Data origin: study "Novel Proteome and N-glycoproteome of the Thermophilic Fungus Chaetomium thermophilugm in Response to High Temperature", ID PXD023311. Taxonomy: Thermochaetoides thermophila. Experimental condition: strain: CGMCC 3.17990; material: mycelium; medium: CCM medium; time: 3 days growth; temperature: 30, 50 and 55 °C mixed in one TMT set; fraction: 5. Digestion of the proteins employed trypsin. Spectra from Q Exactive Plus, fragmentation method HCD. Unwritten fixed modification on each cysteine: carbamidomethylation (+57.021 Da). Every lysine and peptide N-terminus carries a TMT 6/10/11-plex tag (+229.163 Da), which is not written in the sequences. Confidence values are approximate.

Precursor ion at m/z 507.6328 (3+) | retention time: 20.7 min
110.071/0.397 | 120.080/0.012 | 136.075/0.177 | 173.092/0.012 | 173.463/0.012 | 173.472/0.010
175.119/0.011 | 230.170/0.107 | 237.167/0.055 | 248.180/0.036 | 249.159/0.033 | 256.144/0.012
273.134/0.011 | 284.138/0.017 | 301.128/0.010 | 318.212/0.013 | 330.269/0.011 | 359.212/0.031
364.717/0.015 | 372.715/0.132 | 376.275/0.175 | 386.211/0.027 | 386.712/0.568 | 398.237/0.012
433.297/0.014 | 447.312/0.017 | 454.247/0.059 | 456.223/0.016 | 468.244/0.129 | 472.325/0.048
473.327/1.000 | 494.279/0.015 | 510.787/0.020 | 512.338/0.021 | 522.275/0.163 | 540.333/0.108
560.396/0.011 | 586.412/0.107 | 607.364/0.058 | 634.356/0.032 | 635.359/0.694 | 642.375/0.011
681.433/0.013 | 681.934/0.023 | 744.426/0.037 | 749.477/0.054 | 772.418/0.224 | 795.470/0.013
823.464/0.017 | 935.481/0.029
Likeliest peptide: EYLHYIPK
Confidence: very strong, 99%
Modifications: only the fixed ones | Chemical formula: C68[13C]8H115N13[15N]2O17 | Precursor mass error: -2.5 ppm | Share of listed intensity explained: 84% | Backbone bonds with an ion: 7 of 7 | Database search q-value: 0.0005 | Taxon: Chaetomium thermophilum | Order taken from the database: none
Fragment annotation:
ion	m/z
immonium H	110.071
immonium Y	136.075
whole tag	230.170
y2^2+	237.167
HY-CO internal	273.134
HY internal	301.128
b1	359.212
y1	376.275
b4^2+	386.712
b5^2+	468.244
y2	473.327
a2	494.279
b2	522.275
y3	586.412
a3	607.364
b3	635.359
a4	744.426
y4	749.477
b4	772.418
b5	935.481